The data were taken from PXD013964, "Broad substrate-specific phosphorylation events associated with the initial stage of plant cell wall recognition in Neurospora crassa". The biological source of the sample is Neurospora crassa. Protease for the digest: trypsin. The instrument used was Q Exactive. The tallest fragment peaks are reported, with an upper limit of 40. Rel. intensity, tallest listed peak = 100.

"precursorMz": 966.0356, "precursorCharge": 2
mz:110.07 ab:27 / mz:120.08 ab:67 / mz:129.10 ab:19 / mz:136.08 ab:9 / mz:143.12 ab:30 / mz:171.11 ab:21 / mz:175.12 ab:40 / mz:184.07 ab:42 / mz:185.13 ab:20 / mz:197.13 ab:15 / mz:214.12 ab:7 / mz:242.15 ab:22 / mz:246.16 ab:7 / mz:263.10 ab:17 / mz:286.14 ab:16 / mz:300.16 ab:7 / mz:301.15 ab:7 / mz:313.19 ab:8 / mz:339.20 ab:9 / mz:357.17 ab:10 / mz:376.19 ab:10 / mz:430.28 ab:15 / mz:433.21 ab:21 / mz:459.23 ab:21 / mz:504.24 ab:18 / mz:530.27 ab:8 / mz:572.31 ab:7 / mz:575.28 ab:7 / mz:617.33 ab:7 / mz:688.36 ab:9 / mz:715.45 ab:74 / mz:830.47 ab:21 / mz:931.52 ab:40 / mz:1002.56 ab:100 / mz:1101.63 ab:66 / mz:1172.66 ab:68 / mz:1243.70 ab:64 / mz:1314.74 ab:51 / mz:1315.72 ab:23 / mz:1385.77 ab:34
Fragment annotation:
| m/z | ion |
|---|---|
| 120.08 | immonium F |
| 143.12 | a2+ |
| 171.11 | b2+ |
| 175.12 | y1+ |
| 185.13 | int LA |
| 214.12 | int AAA |
| 242.15 | int AAV |
| 246.16 | y2+ |
| 263.10 | int FD |
| 300.16 | int DLA |
| 313.19 | int AAAV |
| 376.19 | int LFD |
| 430.28 | y4+ |
| 433.21 | b4+ |
| 617.33 | b6+ |
| 688.36 | b7+ |
| 715.45 | y7+ |
| 830.47 | y8+ |
| 931.52 | y9+ |
| 1002.56 | y10+ |
| 1101.63 | y11+ |
| 1172.66 | y12+ |
| 1243.70 | y13+ |
| 1314.74 | y14+ |
| 1385.77 | y15+ |
Proposed sequence: GLFDLAAAAVATDTALALAR (high, 98%)
Elemental formula: C86H143N23O27
Calculated monoisotopic mass: 1930.0524 Da
Bond coverage: 14 of 19
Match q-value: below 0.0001
Organism: Neurospora crassa
Order not fixed by the main ion series: G1-L2, F3-D4, T14-L16, A17-L18